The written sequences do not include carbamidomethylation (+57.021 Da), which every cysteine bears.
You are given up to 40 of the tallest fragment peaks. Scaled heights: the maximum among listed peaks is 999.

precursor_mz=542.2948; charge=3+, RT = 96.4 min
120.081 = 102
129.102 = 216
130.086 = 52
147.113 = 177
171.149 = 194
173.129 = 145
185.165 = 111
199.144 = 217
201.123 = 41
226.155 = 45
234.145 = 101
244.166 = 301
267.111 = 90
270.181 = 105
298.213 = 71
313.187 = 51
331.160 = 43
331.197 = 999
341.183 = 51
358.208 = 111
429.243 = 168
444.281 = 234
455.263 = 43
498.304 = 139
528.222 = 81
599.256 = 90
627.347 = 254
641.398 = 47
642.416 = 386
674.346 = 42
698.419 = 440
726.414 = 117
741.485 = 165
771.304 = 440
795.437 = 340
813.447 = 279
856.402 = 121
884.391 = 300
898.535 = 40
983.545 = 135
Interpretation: HEGFGADGLVVVLPSK - 0.99
PTMs: none
Molecular formula: C74H117N19O22
Calculated monoisotopic mass: 1623.8621 Da
Mass error: +0.3 ppm
Intensity explained: 57%
Bonds covered: 10 of 15
Observed mass: 1623.863 Da
Order taken from the database: H1-E2, G3-G5, D7-G8
Annotation: 120.081 [F immonium], 129.102 [y1-H2O], 130.086 [y1-NH3], 147.113 [y1], 171.149 [internal VV-CO], 199.144 [internal VV], 234.145 [y2], 267.111 [b2], 270.181 [internal GLV], 298.213 [internal VVV], 313.187 [y3-H2O], 331.197 [y3], 444.281 [y4], 528.222 [b5], 599.256 [b6], 642.416 [y6], 741.485 [y7], 771.304 [b8], 884.391 [b9]
Looks chimeric with: LRIDEVSIGVIANPK, 3+, precursor 541.98. Ions: 244.166 [y2], 358.208 [y3], 429.243 [y4], 498.304 [b4], 627.347 [b5], 641.398 [y6], 698.419 [y7], 726.414 [b6], 813.447 [b7], 898.535 [y9], 983.545 [b9]

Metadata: The sample: organism: Helicobacter pylori. For digestion, trypsin was used.